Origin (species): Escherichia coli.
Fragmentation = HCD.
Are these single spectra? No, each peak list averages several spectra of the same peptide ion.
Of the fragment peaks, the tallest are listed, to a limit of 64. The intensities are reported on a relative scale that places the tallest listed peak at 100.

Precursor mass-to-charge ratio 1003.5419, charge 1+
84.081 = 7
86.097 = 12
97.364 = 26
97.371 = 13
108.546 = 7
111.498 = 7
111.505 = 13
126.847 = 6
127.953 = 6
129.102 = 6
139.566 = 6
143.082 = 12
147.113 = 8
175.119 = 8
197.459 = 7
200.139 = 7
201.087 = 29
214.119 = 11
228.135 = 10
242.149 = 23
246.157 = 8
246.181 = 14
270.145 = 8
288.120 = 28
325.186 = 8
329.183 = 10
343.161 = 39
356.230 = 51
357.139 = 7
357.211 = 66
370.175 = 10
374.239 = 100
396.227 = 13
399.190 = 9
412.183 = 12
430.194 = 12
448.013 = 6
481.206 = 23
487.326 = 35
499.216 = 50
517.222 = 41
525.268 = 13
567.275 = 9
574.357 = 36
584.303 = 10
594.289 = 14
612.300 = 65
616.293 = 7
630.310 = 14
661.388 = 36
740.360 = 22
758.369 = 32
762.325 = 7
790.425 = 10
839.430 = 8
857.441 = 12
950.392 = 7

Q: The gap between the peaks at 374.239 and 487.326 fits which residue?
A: Spacing 113.087 -> leucine or isoleucine (L/I), residue mass 113.084.

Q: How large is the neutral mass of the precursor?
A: Computed: 1002.535 Da. Method: (m/z − 1.00728) × 1.

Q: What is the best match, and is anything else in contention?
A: AAAESSIQVK
Estimated confidence: secure

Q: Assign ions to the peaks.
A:
84.081,imm(K-NH3)
86.097,imm(L/I)
129.102,y_1-H2O
143.082,b_2
147.113,y_1
200.139,QV-CO internal
201.087,AE internal
214.119,b_3
228.135,QV internal
242.149,IQ internal
246.181,y_2
288.120,AES internal
329.183,SIQ internal
343.161,b_4
356.230,y_3-H2O
374.239,y_3
412.183,b_5-H2O
430.194,b_5
487.326,y_4
499.216,b_6-H2O
517.222,b_6
574.357,y_5
612.300,b_7-H2O
630.310,b_7
661.388,y_6
740.360,b_8-H2O
758.369,b_8
790.425,y_7
839.430,b_9-H2O
857.441,b_9